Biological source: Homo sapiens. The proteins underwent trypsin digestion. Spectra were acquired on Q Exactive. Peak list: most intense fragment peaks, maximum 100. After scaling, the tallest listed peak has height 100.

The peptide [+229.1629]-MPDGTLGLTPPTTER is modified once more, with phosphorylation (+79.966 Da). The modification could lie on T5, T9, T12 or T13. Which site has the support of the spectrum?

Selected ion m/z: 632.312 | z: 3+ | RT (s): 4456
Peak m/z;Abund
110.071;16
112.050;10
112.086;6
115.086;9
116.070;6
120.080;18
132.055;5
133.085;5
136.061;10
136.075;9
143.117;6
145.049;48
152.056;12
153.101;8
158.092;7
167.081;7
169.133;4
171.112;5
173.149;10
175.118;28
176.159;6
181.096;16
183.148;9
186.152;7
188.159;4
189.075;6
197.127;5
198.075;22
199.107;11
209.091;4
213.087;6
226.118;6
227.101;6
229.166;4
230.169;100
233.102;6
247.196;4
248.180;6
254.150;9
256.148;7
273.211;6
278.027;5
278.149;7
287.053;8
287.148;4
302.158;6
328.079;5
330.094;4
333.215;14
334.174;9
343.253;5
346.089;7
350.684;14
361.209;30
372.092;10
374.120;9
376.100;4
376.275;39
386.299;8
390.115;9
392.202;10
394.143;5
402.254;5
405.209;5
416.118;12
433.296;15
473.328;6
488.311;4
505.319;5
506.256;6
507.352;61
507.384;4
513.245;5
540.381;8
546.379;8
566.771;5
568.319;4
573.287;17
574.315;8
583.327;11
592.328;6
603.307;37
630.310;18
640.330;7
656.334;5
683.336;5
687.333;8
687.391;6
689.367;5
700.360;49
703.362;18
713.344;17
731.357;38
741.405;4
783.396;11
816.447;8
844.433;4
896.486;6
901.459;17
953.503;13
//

T9 bears the modification, and the peptide is [+229.1629]-MPDGTLGLT[+79.9663]PPTTER. Supporting ion data: y6++ at 350.684, y5 at 603.307 and y6 at 700.360. Fit: T9, not T12. Supporting ion data: b5 at 731.357, b6 at 844.433 and b7 at 901.459. Fit: T9, not T5. With the modification on T9 there is a fit to y6++ at 350.684, y5 at 603.307 and y6 at 700.360; with it on T13 there is not.

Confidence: confident, 99%
Annotation:
whole tag: 230.169
y6: 700.360
b5: 731.357
y5: 603.307
b1: 361.209
y1: 175.118
b4: 630.310
a5: 703.362
b7: 901.459
b5-H2O: 713.344
b3: 573.287
y6++: 350.684
a1: 333.215
y9-H3PO4: 953.503
y7-H3PO4: 783.396
y7-H3PO4++: 392.202
a6: 816.447
y1-NH3: 158.092
y5++: 302.158
y4: 506.256
y8-H3PO4: 896.486
R-NH3 immonium: 112.086
y6-NH3: 683.336
y3: 405.209
b6: 844.433